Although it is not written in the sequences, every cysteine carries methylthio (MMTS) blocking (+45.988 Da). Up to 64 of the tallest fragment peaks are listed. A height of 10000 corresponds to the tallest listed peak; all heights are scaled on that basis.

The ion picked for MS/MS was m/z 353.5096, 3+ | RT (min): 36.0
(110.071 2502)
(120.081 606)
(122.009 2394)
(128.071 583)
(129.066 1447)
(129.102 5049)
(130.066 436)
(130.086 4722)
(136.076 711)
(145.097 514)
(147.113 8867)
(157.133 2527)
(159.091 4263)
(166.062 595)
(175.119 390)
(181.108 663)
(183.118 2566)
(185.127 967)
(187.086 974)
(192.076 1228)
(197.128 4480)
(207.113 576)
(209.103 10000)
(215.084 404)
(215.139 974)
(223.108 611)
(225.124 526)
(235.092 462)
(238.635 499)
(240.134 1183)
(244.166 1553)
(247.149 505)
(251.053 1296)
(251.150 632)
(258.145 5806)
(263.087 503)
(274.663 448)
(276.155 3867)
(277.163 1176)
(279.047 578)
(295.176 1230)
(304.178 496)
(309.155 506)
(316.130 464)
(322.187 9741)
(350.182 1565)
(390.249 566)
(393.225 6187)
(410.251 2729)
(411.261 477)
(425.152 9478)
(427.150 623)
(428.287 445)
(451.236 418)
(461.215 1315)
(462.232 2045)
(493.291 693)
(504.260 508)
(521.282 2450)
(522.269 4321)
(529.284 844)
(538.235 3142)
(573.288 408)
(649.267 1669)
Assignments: 147.113 -> y1, 276.155 -> y2, 425.152 -> y3, 538.235 -> y4, 209.103 -> b2, 322.187 -> b3, 393.225 -> b4, 521.282 -> b5, 129.102 -> y1-H2O, 130.086 -> y1-NH3, 258.145 -> y2-H2O, 130.066 -> y2-NH3++, 649.267 -> y5-NH3, 304.178 -> b3-H2O, 504.260 -> b5-NH3, 181.108 -> a2, 493.291 -> a5, 157.133 -> int IA-CO, 185.127 -> int IA, 235.092 -> int LC-CO, 251.053 -> int CE-CO, 251.150 -> int HI, 263.087 -> int LC, 279.047 -> int CE, 110.071 -> immonium H
Possible sequences:
#1 AHIAQLCEK, 0.99
Molecular formula: C44H75N13O13S2
Matched intensity: 64%
Bond coverage: 7 of 8
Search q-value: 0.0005
Order taken from the database: A1-H2

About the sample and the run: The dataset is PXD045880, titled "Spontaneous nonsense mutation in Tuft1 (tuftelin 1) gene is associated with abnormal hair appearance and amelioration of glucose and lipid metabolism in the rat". Sample source (organism): Rattus norvegicus. Experimental condition: strain: BXH6 recombinant inbred; material: liver; genotype: Tuft1 nonsense mutant. Peptides were generated by digestion with trypsin. Fragmentation by HCD; spectra measured on Orbitrap Exploris 480.